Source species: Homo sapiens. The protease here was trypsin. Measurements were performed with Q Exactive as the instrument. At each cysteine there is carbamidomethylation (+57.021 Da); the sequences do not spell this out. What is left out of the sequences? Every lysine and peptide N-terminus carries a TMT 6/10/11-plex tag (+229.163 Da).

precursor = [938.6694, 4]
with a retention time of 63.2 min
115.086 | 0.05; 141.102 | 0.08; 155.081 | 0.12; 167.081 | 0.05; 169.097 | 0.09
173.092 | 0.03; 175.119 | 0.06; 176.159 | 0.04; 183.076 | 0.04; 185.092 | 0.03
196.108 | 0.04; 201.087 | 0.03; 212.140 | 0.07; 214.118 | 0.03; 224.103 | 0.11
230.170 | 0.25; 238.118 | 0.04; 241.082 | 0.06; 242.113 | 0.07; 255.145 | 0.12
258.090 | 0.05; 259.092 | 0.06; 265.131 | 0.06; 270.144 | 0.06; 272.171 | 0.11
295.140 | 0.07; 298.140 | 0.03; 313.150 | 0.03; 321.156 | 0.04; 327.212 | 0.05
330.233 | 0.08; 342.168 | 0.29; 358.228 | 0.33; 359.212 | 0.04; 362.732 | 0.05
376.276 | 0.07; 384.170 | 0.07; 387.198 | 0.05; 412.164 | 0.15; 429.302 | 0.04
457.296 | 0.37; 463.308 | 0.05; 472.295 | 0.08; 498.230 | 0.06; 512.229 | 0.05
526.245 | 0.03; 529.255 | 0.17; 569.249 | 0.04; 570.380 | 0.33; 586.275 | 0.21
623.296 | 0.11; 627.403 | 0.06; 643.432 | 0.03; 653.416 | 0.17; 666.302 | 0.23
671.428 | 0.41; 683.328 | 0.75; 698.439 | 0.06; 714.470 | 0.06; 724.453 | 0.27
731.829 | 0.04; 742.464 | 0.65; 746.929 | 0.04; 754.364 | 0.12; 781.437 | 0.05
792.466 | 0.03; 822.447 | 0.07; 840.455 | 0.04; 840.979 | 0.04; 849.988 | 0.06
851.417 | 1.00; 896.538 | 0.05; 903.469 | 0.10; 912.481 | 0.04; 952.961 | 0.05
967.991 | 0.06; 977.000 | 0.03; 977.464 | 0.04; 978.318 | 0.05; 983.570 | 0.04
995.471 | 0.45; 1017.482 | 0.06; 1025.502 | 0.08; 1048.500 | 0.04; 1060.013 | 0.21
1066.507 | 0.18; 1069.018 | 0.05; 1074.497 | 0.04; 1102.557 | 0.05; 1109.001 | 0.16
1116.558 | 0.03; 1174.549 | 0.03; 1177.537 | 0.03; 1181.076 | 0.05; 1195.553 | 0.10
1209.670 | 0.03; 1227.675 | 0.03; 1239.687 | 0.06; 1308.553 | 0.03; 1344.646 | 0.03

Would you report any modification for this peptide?
Yes. Present: phosphorylation on S14 and phosphorylation on S19.

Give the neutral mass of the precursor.
3750.648 Da, where the mass equals 4 times (m/z − 1.00728).

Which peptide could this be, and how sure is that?
QVLTAPGSAGQPRS[Phospho]EDEDS[Phospho]LEEAGSPAPGPCPR [very strong]

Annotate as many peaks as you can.
ion	m/z
y8	851.417
y6	683.328
b5	742.464
y10	995.471
b4	671.428
b2	457.296
b1	358.228
b3	570.380
y6^2+	342.168
b5-H2O	724.453
tag ion	230.170
y6-NH3	666.302
y5	586.275
y11	1066.507
b4-H2O	653.416
y4	529.255
b19-H3PO4^2+	1109.001
PGPC internal	412.164
PG internal	155.081
y7	754.364
y2-NH3	255.145
PGS-H2O internal	224.103
y2	272.171
y12	1195.553
b16-H3PO4^2+	903.469
AP internal	169.097
AP-CO internal	141.102
a1	330.233
b18-H3PO4^2+	1025.502
PGS internal	242.113
TAP internal	270.144
a5	714.470
y1	175.119
y4^2+	265.131
EE internal	259.092
PGSAGQ internal	498.230
EE-H2O internal	241.082
b17-H3PO4^2+	967.991
b11	1239.687
b14-H3PO4^2+	781.437
PC internal	258.090
SP-H2O internal	167.081
y4-NH3	512.229
b7	896.538
y10-H2O	977.464
EA-H2O internal	183.076
b8	983.570
b13^2+	746.929
y11-H2O	1048.500
a2	429.302
b18^2+	1074.497
y5-NH3	569.249
a4	643.432
SP internal	185.092
EA internal	201.087
y12-H2O	1177.537
TA internal	173.092
APGS internal	313.150